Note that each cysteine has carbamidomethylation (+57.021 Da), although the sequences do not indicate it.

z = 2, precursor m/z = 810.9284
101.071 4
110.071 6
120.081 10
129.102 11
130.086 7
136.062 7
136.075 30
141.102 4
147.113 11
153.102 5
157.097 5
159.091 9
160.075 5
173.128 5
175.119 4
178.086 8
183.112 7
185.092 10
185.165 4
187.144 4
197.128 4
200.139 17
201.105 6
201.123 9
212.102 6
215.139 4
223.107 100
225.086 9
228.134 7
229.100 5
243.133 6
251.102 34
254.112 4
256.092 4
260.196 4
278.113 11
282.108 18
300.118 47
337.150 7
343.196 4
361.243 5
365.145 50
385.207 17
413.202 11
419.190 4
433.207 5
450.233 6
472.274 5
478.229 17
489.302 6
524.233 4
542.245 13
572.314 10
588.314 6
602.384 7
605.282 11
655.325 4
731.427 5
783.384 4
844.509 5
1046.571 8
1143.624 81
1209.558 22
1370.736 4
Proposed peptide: SYNLPSDIEIQTLK
Probability correct: 99%
Calculated monoisotopic mass: 1619.8407 Da; Precursor error: +1.0 ppm; Intensity explained: 75%; Cleavages seen: 11 of 13; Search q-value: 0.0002; Source protein: Bm9080 (Bm18077, A0A0K0JY14); Location: 84-97; Species: Brugia malayi; Measured neutral mass: 1619.842 Da
Annotation: {"imm(Q)": 101.071, "y(1)-H2O+": 129.102, "y(1)-NH3+": 130.086, "imm(Y)": 136.075, "y(1)+": 147.113, "internal PS-CO": 157.097, "internal PS": 185.092, "internal TL-CO": 187.144, "internal TL-H2O": 197.128, "internal NL-CO": 200.139, "internal TL": 215.139, "a(2)+": 223.107, "internal NL": 228.134, "internal IE": 243.133, "b(2)+": 251.102, "y(2)+": 260.196, "internal YN": 278.113, "internal PSD-H2O": 282.108, "internal PSD": 300.118, "a(3)+": 337.150, "internal IQT": 343.196, "y(3)+": 361.243, "b(3)+": 365.145, "internal LPSD": 413.202, "a(4)+": 450.233, "y(4)-NH3+": 472.274, "b(4)+": 478.229, "y(4)+": 489.302, "internal PSDIE": 542.245, "y(10)++": 572.314, "y(5)+": 602.384, "internal PSDIEI": 655.325, "y(6)+": 731.427, "y(7)+": 844.509, "y(9)+": 1046.571, "y(10)+": 1143.624}

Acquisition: Sample: Brugia malayi. The sample: material: microfilariae; time: microfilariae; treatment: PNGase F deglycosylation in 18O water; extract: total tryptic peptides (no enrichment). Proteins were cut into peptides with trypsin. For these measurements the instrument was Q Exactive and fragmentation was done by HCD.